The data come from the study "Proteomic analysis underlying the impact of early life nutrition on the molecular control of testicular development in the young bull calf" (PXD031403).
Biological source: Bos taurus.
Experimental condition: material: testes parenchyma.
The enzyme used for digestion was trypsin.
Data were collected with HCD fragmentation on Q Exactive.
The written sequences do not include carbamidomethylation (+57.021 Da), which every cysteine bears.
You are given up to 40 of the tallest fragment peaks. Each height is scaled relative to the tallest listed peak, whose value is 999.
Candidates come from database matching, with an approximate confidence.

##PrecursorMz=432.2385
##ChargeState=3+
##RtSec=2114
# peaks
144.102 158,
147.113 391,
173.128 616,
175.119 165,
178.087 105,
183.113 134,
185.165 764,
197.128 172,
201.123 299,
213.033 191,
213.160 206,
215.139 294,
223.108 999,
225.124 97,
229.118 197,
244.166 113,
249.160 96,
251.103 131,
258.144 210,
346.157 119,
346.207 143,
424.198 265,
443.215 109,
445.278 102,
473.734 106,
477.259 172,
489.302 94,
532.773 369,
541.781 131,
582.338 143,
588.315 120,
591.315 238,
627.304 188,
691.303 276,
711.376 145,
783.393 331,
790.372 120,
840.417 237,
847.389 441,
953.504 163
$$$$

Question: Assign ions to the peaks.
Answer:
y(1): 147.113
a(2): 185.165
b(2): 213.160
y(2)-17: 258.144
y(3): 346.207
y(4): 445.278
y(8)^2: 477.259
y(9)-18^2: 532.773
y(9)^2: 541.781
y(5): 582.338
y(10)^2: 591.315
y(6): 711.376
y(7): 840.417
y(8): 953.504

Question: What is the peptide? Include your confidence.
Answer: {"IVELEEHVAQK": "99%"}
Apparently also in the isolation window: SYTVGVTM(ox)MHR, 3+, precursor 433.21. Ions: y(1) 175.119, b(2) 251.103, y(3) 443.215, y(5) 691.303, y(6) 790.372, y(7) 847.389